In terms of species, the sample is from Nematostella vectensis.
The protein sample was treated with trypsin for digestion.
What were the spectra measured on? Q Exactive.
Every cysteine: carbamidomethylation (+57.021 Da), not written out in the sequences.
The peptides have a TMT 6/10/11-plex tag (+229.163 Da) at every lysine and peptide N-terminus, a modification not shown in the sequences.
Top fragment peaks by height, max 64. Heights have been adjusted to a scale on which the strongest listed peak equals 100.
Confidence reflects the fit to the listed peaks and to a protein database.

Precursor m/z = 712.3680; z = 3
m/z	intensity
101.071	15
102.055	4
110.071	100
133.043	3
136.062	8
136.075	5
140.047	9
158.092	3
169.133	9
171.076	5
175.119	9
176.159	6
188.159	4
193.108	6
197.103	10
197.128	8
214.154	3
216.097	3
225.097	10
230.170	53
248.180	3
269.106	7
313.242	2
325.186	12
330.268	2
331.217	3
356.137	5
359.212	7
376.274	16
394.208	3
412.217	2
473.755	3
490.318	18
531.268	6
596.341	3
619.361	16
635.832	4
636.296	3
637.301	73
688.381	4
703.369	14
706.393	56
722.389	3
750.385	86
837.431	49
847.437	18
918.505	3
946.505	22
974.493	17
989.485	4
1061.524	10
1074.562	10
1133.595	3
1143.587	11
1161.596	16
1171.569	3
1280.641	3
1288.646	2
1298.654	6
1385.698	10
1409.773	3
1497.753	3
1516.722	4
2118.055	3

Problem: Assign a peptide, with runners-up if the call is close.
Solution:
1) EYDIPVQSHMSENK: 99%

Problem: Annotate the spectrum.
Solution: imm H 110.07; b4 750.39; b3 637.30; y4 706.39; whole tag 230.17; y5 837.43; b6 946.51; y2 490.32; b5 847.44; y6 974.49; y3 619.36; b8 1161.60; y1 376.27; imm Q 101.07; internal PVQ 325.19; b8-18 1143.59; internal SH 225.10; b7 1074.56; internal SH-28 197.10; y10 1385.70; y7 1061.52; internal PV-28 169.13; internal PV 197.13; internal HM 269.11; b1 359.21; y7(2+) 531.27; b9 1298.65; imm Y 136.08; internal SHM 356.14; b11 1516.72; y4-18 688.38; imm E 102.06; b9-18 1280.64; a1 331.22; internal QS 216.10; a6 918.51; y8-18 1171.57; a8 1133.60; a4 722.39; y9 1288.65; internal PVQS 412.22

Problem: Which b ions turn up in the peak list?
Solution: b1, b3, b4, b5, b6, b7, b8, b9 and b11.

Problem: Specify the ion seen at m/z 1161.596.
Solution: The signal at m/z 1161.596 corresponds to b8, namely the first 8 residues (EYDIPVQS), charge 1+.

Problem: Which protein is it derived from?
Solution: Guanine deaminase (NEMVEDRAFT_v1g244236, A7SC37), residues 229 to 242.